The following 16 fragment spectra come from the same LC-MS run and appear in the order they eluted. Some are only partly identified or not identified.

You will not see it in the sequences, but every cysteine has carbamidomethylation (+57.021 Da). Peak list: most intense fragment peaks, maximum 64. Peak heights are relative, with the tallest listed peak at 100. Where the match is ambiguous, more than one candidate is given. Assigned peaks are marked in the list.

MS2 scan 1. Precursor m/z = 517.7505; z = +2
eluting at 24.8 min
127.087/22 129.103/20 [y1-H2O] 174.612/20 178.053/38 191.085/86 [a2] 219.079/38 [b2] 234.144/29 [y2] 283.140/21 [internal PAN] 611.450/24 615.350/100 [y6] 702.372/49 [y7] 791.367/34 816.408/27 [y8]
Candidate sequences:
* M[+15.9949]ANSPANVSK [90%]
PTMs: oxidation on M1; Theoretical neutral mass: 1033.4862 Da; Precursor mass error: +0.2 ppm; Cleavages seen: 4 of 9; Observed mass: 1033.486 Da

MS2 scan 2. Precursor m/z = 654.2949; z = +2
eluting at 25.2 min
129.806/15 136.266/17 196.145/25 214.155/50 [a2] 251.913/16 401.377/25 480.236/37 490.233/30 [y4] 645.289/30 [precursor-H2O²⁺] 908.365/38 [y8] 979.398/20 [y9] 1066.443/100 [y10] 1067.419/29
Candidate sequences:
* QLSASSEDNSNR [90%]
PTMs: none; Theoretical neutral mass: 1306.5749 Da; Precursor mass error: +0.2 ppm; Cleavages seen: 4 of 11; Observed mass: 1306.575 Da

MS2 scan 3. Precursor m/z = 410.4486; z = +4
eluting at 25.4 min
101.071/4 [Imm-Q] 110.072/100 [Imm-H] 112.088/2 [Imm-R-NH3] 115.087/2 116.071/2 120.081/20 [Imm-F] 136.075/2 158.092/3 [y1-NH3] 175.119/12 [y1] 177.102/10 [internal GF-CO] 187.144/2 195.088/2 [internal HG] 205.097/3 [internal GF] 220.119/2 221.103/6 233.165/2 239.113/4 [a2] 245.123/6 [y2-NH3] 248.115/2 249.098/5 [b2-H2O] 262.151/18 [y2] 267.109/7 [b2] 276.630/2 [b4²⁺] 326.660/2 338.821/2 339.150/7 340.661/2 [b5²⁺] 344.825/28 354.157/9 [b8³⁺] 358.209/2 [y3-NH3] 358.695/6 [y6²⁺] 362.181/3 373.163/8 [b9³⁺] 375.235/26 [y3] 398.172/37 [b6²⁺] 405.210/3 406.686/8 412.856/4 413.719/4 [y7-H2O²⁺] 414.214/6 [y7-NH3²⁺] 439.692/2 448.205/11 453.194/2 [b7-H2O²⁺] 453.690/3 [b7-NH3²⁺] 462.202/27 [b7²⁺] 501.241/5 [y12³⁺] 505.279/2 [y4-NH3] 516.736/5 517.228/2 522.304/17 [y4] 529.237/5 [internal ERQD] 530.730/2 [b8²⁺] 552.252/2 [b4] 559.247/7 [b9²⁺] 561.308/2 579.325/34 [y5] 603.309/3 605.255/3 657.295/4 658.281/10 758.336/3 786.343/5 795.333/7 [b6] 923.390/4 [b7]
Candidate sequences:
* HEERQDQHGFISR [99%]
PTMs: none; Theoretical neutral mass: 1637.7659 Da; Precursor mass error: -0.3 ppm; Cleavages seen: 11 of 12; Observed mass: 1637.765 Da

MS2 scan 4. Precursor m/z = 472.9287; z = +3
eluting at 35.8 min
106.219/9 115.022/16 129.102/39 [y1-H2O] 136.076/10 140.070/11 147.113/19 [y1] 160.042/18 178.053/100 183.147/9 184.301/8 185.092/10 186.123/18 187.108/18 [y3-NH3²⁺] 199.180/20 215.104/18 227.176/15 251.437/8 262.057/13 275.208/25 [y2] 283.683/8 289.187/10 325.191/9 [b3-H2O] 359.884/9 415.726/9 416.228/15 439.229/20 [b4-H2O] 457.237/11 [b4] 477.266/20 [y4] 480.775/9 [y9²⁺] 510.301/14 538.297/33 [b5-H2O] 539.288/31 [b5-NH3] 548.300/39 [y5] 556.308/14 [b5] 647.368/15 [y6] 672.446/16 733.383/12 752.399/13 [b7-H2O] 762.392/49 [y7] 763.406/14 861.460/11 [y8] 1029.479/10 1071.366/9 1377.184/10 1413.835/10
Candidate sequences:
* QTLNVVDVASDKK [99%]
PTMs: none; Theoretical neutral mass: 1415.7620 Da; Precursor mass error: +1.6 ppm; Cleavages seen: 8 of 12; Observed mass: 1415.764 Da

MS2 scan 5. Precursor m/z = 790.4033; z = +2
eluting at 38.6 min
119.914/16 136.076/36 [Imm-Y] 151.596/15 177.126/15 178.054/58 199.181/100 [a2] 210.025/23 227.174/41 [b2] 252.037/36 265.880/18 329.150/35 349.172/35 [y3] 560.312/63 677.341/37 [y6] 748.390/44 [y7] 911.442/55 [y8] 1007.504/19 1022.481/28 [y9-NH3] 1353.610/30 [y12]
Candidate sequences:
* IIENAQYASQLSDK [90%]
PTMs: none; Theoretical neutral mass: 1578.7890 Da; Precursor mass error: +2.0 ppm; Cleavages seen: 5 of 13; Observed mass: 1578.792 Da

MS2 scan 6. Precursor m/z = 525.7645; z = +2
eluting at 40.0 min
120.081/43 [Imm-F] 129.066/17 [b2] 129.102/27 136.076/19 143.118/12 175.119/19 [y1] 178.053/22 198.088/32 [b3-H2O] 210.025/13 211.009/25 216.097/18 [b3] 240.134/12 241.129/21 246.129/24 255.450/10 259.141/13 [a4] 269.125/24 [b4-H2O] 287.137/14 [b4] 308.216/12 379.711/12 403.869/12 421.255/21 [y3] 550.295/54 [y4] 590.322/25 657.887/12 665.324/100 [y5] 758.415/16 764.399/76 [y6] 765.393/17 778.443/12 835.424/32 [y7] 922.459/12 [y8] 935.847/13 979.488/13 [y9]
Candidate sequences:
* AGSAVDEFVR [99%]
PTMs: none; Theoretical neutral mass: 1049.5142 Da; Precursor mass error: +0.3 ppm; Cleavages seen: 8 of 9; Observed mass: 1049.514 Da

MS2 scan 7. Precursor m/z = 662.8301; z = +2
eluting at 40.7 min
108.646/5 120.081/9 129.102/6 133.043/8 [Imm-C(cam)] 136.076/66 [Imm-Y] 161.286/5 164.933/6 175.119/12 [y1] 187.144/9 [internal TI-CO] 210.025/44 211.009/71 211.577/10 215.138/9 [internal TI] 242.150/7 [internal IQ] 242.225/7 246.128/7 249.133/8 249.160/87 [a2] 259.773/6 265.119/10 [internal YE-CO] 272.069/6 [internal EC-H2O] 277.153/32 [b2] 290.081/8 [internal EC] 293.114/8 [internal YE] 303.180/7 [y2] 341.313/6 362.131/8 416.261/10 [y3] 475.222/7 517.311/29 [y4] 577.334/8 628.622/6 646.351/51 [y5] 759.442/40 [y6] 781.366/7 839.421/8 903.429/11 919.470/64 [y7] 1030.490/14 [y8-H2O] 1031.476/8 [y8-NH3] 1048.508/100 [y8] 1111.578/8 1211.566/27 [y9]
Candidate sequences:
* IYECIETIQR [99%]
PTMs: only the fixed ones; Theoretical neutral mass: 1323.6493 Da; Precursor mass error: -2.7 ppm; Cleavages seen: 9 of 9; Observed mass: 1323.646 Da

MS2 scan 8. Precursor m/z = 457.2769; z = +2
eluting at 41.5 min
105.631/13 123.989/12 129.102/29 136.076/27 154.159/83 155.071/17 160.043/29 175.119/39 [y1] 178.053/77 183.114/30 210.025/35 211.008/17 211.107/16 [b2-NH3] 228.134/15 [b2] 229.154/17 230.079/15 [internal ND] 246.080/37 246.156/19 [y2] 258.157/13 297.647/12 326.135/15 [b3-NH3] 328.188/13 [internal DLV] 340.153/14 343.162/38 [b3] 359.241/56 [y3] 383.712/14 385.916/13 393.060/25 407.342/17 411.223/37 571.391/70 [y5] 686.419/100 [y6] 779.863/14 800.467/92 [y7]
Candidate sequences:
* LNDLVLAR [99%]
PTMs: none; Theoretical neutral mass: 912.5393 Da; Precursor mass error: -0.0 ppm; Cleavages seen: 6 of 7; Observed mass: 912.539 Da

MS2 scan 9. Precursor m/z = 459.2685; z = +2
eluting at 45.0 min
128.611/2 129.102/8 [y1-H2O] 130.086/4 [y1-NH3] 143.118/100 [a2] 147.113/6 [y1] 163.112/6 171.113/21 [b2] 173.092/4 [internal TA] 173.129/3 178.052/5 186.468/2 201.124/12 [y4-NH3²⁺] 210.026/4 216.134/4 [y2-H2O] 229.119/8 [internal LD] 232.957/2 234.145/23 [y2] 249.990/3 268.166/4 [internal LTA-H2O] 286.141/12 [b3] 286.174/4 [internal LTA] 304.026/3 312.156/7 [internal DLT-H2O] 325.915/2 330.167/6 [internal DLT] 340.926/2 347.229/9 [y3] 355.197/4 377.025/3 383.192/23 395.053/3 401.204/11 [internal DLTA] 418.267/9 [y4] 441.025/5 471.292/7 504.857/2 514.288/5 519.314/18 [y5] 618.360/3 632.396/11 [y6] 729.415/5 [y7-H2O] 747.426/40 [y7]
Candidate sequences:
* GLDLTAISK [99%]
PTMs: none; Theoretical neutral mass: 916.5229 Da; Precursor mass error: -0.5 ppm; Cleavages seen: 7 of 8; Observed mass: 916.522 Da

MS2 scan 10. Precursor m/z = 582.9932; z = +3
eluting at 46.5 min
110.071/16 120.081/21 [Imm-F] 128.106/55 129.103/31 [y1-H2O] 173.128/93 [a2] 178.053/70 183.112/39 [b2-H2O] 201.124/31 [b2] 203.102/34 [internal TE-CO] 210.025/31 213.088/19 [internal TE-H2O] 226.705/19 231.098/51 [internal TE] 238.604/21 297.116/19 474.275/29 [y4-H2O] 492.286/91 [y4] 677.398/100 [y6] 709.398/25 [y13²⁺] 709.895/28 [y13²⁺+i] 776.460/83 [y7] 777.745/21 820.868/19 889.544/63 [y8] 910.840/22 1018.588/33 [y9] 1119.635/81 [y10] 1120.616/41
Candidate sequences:
* VTEANLTELVGKPTFK [99%]
PTMs: none; Theoretical neutral mass: 1745.9564 Da; Precursor mass error: +0.8 ppm; Cleavages seen: 8 of 15; Observed mass: 1745.958 Da

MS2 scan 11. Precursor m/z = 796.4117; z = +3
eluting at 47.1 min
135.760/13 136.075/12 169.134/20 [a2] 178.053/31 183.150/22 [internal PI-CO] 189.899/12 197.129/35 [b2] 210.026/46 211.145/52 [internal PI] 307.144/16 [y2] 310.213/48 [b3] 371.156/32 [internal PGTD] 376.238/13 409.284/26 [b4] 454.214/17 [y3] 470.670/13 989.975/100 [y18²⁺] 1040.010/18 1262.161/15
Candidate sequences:
* VPIVPGTDGPVTTKEEALEFCK [60%]
Observed mass: 2386.213 Da

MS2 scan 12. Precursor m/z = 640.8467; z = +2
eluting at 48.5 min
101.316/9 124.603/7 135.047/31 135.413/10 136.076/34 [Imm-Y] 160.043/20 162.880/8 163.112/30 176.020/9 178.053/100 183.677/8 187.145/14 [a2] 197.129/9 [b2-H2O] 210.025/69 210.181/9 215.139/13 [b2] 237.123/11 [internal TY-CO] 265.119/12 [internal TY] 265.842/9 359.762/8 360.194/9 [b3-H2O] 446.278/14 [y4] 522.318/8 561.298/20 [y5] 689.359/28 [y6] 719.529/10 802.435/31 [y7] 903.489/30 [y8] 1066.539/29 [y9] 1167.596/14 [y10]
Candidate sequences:
* ITYTLQDITGR [90%]
* ITYTIQDITGR [10%]
The sequence fits with Ile and with Leu.
PTMs: none; Theoretical neutral mass: 1279.6772 Da; Precursor mass error: +1.3 ppm; Cleavages seen: 7 of 10; Observed mass: 1279.679 Da

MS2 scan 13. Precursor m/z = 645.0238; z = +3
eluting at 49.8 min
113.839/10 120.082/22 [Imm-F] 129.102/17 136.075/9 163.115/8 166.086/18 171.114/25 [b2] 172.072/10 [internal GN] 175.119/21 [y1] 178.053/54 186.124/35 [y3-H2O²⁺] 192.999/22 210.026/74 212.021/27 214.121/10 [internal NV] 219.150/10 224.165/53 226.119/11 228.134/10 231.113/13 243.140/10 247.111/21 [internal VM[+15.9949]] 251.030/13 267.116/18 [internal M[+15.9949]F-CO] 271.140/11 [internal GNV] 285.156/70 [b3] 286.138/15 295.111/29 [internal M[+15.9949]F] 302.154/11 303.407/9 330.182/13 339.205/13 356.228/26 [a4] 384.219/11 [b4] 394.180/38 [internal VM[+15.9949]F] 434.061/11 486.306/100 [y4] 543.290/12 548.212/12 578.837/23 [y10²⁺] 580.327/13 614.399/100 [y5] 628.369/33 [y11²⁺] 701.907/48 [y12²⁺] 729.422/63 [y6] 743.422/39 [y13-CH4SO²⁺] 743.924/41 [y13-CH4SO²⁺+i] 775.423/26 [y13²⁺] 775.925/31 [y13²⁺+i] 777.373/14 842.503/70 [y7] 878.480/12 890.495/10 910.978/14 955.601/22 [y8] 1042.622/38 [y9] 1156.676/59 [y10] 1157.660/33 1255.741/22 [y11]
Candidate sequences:
* LGNVM[+15.9949]FVNSLIDKPITR [99%]
PTMs: oxidation on M5; Theoretical neutral mass: 1932.0503 Da; Precursor mass error: -0.4 ppm; Cleavages seen: 13 of 16; Observed mass: 1932.050 Da

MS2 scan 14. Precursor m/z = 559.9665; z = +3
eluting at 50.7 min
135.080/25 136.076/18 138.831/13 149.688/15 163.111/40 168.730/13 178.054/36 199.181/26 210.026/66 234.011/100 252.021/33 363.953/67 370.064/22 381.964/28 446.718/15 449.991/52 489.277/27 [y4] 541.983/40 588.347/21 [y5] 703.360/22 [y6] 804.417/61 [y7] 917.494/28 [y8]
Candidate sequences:
* AM[+15.9949]GASTILITDVVQSR [90%]
PTMs: oxidation on M2; Theoretical neutral mass: 1676.8767 Da; Precursor mass error: +0.6 ppm; Cleavages seen: 5 of 15; Observed mass: 1676.878 Da

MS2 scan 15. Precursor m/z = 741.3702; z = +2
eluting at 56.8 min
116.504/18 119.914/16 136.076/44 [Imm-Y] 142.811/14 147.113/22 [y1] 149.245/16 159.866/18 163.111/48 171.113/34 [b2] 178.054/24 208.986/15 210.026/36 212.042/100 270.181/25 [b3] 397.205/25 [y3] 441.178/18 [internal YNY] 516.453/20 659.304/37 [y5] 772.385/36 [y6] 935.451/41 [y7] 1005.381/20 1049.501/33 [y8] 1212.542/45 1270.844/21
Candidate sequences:
* LGVYNYLFDSYK [99%]
PTMs: none; Theoretical neutral mass: 1480.7238 Da; Precursor mass error: +1.4 ppm; Cleavages seen: 8 of 11; Observed mass: 1480.726 Da

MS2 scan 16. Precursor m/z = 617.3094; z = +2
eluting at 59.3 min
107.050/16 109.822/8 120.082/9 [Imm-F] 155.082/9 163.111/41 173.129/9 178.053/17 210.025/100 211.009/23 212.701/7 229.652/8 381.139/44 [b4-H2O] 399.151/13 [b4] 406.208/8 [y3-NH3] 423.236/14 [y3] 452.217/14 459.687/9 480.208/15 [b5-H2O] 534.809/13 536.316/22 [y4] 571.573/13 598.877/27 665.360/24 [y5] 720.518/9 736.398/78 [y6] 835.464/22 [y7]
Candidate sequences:
* [-17.0265]-QDATVAELFTR [99%]
PTMs: cyclisation to pyroglutamate on the N-terminus; Theoretical neutral mass: 1232.6037 Da; Precursor mass error: +0.4 ppm; Cleavages seen: 5 of 10; Observed mass: 1232.604 Da

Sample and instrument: Enzyme used for proteolysis: trypsin. MS instrument: Q Exactive | fragmentation: HCD.